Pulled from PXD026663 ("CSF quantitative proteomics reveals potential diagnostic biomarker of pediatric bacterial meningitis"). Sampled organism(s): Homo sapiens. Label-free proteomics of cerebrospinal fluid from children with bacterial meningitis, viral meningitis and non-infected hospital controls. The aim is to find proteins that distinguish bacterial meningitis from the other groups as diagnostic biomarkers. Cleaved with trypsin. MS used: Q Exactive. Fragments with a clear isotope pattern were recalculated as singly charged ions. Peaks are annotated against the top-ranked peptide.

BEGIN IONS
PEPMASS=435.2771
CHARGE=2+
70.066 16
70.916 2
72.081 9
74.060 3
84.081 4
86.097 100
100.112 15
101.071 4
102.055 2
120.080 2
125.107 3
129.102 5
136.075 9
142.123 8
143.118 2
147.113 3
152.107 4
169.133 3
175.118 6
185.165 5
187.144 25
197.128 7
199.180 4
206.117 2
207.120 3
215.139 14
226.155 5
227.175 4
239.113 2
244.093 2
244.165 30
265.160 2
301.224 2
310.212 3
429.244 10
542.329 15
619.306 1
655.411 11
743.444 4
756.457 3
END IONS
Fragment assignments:
- 86.097: imm(L/I)
- 244.165: y2
- 187.144: a2
- 70.066: imm(P)
- 542.329: y5
- 215.139: b2
- 655.411: y6
- 197.128: b2-H2O
- 129.102: y1-H2O
- 226.155: y2-H2O
- 227.175: int IL
- 199.180: int IL-CO
- 101.071: imm(Q)
- 84.081: imm(K-NH3)
- 310.212: b3-H2O
- 74.060: a1
- 147.113: y1
Possible sequences:
#1 TILGIQPK: highly likely, 95%
Backbone bonds with an ion: 4 of 7; From protein: Dynein axonemal heavy chain 5 (DNAH5, Q8TE73); Position in protein: 4335-4342; Taxon: Homo sapiens; Precursor neutral mass: 868.540 Da; Specificity: one end was not made by the enzyme